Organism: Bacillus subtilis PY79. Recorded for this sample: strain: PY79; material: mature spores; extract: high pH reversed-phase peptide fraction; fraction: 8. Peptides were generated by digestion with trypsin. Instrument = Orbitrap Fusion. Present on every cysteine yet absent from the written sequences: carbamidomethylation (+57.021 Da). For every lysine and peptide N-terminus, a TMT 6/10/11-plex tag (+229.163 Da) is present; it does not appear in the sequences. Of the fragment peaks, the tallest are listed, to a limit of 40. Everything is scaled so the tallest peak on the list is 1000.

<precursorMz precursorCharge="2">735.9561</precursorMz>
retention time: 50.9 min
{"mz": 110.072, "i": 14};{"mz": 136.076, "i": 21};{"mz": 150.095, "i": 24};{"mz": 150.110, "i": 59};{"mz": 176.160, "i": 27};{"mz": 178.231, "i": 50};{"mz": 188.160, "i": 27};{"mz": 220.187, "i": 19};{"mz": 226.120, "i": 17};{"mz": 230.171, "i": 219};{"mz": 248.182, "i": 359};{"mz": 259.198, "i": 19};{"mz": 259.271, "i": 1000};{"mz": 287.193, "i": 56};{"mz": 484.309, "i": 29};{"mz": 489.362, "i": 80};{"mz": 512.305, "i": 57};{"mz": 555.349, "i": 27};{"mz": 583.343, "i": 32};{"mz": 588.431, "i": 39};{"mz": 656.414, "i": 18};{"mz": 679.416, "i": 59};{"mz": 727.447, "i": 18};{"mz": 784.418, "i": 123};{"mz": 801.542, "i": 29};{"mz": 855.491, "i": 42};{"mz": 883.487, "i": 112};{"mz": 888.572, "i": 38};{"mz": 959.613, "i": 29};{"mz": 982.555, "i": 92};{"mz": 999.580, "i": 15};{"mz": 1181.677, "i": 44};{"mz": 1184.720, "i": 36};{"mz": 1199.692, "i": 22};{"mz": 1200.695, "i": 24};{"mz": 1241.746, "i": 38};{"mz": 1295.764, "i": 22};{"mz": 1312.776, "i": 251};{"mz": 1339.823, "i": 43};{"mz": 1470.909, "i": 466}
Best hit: GPQASNVVKL 0.99
Formula: C60[13C]8H117N15[15N]2O18
Theoretical neutral mass: 1469.8972 Da
Mass error: +0.3 ppm
Matched intensity: 43%
Backbone bonds with an ion: 8 of 9
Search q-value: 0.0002
Protein match: Cold shock protein CspD (cspD, P51777)
Precursor neutral mass: 1469.898 Da
Fragment matches:
- 489.362: y2
- 588.431: y3
- 801.542: y5
- 888.572: y6
- 959.613: y7
- 1184.720: y9
- 287.193: b1
- 512.305: b3
- 583.343: b4
- 784.418: b6
- 883.487: b7
- 982.555: b8
- 1339.823: b9
- 259.198: a1
- 484.309: a3
- 555.349: a4
- 855.491: a7
- 727.447: prec-NH3++
- 1470.909: prec
- 230.171: tag ion